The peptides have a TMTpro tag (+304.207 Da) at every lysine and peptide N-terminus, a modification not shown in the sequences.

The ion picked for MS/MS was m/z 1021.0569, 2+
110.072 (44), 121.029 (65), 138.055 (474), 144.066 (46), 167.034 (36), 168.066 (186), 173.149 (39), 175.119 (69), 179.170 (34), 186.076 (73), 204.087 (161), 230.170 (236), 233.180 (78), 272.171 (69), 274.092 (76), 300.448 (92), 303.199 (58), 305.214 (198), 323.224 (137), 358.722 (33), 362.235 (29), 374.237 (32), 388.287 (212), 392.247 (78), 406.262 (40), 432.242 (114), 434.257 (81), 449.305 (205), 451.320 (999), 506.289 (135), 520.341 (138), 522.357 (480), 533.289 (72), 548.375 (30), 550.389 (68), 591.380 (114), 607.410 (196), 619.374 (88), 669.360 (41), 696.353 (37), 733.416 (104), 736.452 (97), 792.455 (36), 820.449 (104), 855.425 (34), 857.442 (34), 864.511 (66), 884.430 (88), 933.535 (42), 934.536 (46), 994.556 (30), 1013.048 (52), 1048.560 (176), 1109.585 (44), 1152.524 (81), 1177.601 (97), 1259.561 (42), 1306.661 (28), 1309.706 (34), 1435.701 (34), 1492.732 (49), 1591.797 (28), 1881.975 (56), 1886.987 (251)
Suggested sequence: SNLNSLDEQEGVK (firm)
Mass error: +0.4 ppm
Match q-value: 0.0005
Protein match: Gamma-glutamylcyclotransferase (GGCT, O75223)
Species: Homo sapiens
Neutral mass: 2040.099 Da
Order not fixed by the main ion series: none
Explained peaks:
110.072 44 none
121.029 65 none
138.055 474 none
144.066 46 none
167.034 36 none
168.066 186 none
173.149 39 none
175.119 69 none
179.170 34 none
186.076 73 none
204.087 161 none
230.170 236 none
233.180 78 none
272.171 69 none
274.092 76 none
300.448 92 none
303.199 58 none
305.214 198 tag ion
323.224 137 none
358.722 33 none
362.235 29 none
374.237 32 none
388.287 212 none
392.247 78 b_1
406.262 40 none
432.242 114 none
434.257 81 none
449.305 205 none
451.320 999 y_1
506.289 135 b_2
520.341 138 none
522.357 480 none
533.289 72 none
548.375 30 none
550.389 68 y_2
591.380 114 a_3
607.410 196 y_3
619.374 88 b_3
669.360 41 none
696.353 37 none
733.416 104 b_4
736.452 97 y_4
792.455 36 a_5
820.449 104 b_5
855.425 34 none
857.442 34 none
864.511 66 y_5
884.430 88 none
933.535 42 b_6
934.536 46 b_6 isotope
994.556 30 none
1013.048 52 none
1048.560 176 b_7
1109.585 44 none
1152.524 81 none
1177.601 97 b_8
1259.561 42 none
1306.661 28 none
1309.706 34 none
1435.701 34 none
1492.732 49 none
1591.797 28 none
1881.975 56 none
1886.987 251 none

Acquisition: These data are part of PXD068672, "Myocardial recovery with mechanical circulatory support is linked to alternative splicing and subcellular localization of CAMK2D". The sample material stems from Homo sapiens. The sample: material: left ventricular myocardium. Enzymatic digestion was performed using trypsin. The instrument used was Q Exactive HF-X. Fragment m/z values are singly charged equivalents where a charge could be assigned, and as recorded otherwise.